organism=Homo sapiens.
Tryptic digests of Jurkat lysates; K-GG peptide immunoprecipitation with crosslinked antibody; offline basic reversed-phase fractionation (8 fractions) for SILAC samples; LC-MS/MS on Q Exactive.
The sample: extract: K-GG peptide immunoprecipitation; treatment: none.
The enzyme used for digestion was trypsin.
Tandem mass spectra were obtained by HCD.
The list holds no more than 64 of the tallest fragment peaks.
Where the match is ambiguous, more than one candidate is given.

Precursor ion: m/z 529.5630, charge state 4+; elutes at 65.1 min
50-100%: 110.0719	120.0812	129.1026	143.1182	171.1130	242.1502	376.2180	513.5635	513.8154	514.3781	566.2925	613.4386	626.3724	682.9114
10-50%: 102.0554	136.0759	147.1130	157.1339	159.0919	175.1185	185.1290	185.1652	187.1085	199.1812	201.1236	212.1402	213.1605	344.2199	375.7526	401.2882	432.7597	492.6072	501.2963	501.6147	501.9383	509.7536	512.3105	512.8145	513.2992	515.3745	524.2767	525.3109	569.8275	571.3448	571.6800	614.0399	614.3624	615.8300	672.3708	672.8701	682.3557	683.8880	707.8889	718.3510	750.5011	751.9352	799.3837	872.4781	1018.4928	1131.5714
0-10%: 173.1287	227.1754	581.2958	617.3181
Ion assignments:
ion	m/z
y1 +R	175.1185
y3 +LI	401.2882
y4 +L	514.3781
y5 +V	613.4386
y6 +H	750.5011
y6^2	375.7526
y8^2 +C(cam)I	512.3105
y9^2 +D	569.8275
y10^2 +L	626.3724
y11^2 +L	682.9114
y12^3 +H	501.2963
y14^3 +PL	571.3448
y15^3 +K	614.0399
b5	614.3624
b6^2 +H	376.2180
b7^2 +L	432.7597
b2-CH4SO	212.1402
p-CH4SO^4	513.5635
p-NH3^4	525.3109
Imm-H	110.0719
y8^2 M+1	512.8145
p-CH4SO^4 M+1	513.8154
y14^3 M+1	571.6800
Proposed peptide: M(ox)KKPLHLLDC(cam)IHVLLIR
Match confidence: very strong
Molecular formula: C96H167N27O22S2 | Theoretical neutral mass: 2114.2220 Da | Bond coverage: 12 of 16 | Organism: Homo sapiens | Precursor neutral mass: 2114.223 Da | Residues whose order the peaks leave open: M1-K2, P4-L5, C10-I11